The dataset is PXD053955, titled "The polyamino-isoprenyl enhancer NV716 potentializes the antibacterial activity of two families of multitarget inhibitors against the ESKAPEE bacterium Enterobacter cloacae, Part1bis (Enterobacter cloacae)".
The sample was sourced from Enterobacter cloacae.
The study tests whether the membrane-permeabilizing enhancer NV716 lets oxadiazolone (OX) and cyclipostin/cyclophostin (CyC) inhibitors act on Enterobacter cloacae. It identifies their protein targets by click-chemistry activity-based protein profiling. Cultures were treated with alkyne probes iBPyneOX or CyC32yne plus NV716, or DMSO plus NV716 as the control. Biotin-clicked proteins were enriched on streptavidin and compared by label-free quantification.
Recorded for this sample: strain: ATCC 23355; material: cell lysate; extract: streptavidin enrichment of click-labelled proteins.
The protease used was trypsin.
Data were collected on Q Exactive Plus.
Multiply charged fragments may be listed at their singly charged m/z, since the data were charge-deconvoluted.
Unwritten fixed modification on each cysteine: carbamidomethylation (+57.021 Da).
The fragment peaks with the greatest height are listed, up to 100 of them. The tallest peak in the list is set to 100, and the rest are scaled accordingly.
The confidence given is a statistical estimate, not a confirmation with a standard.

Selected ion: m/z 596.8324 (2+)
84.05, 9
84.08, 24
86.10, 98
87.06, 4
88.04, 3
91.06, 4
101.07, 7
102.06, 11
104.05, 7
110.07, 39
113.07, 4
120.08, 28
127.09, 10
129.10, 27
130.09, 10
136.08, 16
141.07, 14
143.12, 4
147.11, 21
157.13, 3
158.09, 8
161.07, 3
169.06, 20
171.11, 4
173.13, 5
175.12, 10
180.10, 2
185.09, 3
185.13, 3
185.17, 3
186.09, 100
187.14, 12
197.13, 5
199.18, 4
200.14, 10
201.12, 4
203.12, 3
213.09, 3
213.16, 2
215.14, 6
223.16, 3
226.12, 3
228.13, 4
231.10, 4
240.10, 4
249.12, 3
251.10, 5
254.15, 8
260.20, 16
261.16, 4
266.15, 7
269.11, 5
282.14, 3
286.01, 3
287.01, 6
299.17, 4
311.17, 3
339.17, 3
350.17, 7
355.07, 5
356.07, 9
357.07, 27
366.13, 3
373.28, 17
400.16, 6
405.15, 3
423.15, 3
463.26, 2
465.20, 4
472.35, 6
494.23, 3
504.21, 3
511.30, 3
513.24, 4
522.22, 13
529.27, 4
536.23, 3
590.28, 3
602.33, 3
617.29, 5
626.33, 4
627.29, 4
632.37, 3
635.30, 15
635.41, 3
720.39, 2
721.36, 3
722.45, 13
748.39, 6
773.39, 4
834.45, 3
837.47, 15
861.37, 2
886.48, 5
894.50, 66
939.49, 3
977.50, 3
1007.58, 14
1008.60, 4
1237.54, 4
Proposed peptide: ANIGDSYVILK
Estimated probability: 0.99
Mods: none
Formula: C54H89N13O17
Calculated mass: 1191.6499 Da
Error: +0.3 ppm
Cleavages seen: 9 of 10
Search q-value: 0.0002
Observed mass: 1191.650 Da
Explained peaks:
147.11,y1
260.20,y2
373.28,y3
472.35,y4
635.41,y5
722.45,y6
837.47,y7
894.50,y8
1007.58,y9
186.09,b2
299.17,b3
129.10,y1-H2O
130.09,y1-NH3
169.06,b2-NH3
282.14,b3-NH3
339.17,b4-NH3
158.09,a2
143.12,internal IG-CO
171.11,internal IG
185.17,internal VI-CO
200.14,internal NI-CO
213.16,internal VI
228.13,internal NI
251.10,internal SY
350.17,internal SYV
366.13,internal DSY
423.15,internal GDSY
463.26,internal SYVI
465.20,internal DSYV
84.08,K-NH3 immonium
86.10,L/I immonium
87.06,N immonium
88.04,D immonium
136.08,Y immonium